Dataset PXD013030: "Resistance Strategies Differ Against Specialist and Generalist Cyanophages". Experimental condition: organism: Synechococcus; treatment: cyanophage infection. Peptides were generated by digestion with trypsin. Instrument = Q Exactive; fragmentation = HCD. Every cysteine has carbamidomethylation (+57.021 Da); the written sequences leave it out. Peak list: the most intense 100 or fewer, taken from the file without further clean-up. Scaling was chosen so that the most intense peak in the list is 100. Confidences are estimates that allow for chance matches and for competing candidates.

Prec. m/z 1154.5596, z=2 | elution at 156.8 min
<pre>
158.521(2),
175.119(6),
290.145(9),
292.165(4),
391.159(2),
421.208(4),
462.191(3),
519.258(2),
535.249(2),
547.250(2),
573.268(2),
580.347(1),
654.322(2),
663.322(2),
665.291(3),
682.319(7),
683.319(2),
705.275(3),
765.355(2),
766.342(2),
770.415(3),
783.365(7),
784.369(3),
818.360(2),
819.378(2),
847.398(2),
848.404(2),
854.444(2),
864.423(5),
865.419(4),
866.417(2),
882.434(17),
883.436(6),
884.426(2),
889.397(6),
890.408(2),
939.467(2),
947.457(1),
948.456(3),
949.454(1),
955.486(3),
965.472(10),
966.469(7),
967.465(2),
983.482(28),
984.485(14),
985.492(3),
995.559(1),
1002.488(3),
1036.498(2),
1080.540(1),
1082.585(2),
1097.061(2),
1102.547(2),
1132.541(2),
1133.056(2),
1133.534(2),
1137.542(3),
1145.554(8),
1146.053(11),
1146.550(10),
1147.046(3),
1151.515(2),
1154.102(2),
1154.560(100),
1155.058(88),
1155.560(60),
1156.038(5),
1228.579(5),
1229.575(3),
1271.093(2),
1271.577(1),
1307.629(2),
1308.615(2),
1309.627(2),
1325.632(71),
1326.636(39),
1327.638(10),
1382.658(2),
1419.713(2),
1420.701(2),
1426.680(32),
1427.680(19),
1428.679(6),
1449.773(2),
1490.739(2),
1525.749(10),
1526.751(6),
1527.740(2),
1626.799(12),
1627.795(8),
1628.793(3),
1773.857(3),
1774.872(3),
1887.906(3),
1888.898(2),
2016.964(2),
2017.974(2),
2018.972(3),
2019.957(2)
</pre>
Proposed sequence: YKENFTVTPPEIALNEGDDR
Match probability: 99%
Mods: none
Monoisotopic mass: 2307.1019 Da
Error: +1.2 ppm
Matched intensity: 92%
Backbone bonds with an ion: 15 of 19
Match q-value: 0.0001
Measured neutral mass: 2307.105 Da
Fragment annotation: y1+ at 175.12, y2+ at 290.15, b2+ at 292.17, int. ENF at 391.16, b3+ at 421.21, y4+ at 462.19, int. KENF at 519.26, b4+ at 535.25, y12-H2O++ at 654.32, y12++ at 663.32, b5-NH3+ at 665.29, b5+ at 682.32, b5+ M+1 at 683.32, y6+ at 705.28, b6-H2O+ at 765.36, b6-NH3+ at 766.34, b6+ at 783.37, b6+ M+1 at 784.37, y7+ at 818.36, a7+ at 854.44, b7-H2O+ at 864.42, b7-H2O+ M+1 at 865.42, b7-H2O+ M+2 at 866.42, b7+ at 882.43, b7+ M+1 at 883.44, y8+ at 889.40, y8+ M+1 at 890.41, a8+ at 955.49, b8-H2O+ at 965.47, b8-H2O+ M+1 at 966.47, b8-H2O+ M+2 at 967.47, b8+ at 983.48, b8+ M+1 at 984.49, b8+ M+2 at 985.49, y9+ at 1002.49, b9+ at 1080.54, parent-H2O++ at 1145.55, parent-H2O++ M+1 at 1146.05, parent-H2O++ M+2 at 1146.55, parent-H2O++ M+3 at 1147.05, parent++ at 1154.56, parent++ M+1 at 1155.06, parent++ M+2 at 1155.56, y11+ at 1228.58, y11+ M+1 at 1229.58, y12-H2O+ at 1307.63, y12-NH3+ at 1308.62, y12-NH3+ M+1 at 1309.63, y12+ at 1325.63, y12+ M+1 at 1326.64, y12+ M+2 at 1327.64, b12+ at 1419.71, y13+ at 1426.68, y13+ M+1 at 1427.68, y13+ M+2 at 1428.68, b13+ at 1490.74, y14+ at 1525.75, y14+ M+1 at 1526.75, y15+ at 1626.80, y15+ M+1 at 1627.80, y15+ M+2 at 1628.79, y16+ at 1773.86, y16+ M+1 at 1774.87, y17+ at 1887.91, y17+ M+1 at 1888.90, y18+ at 2016.96, y18+ M+1 at 2017.97, b18+ at 2018.97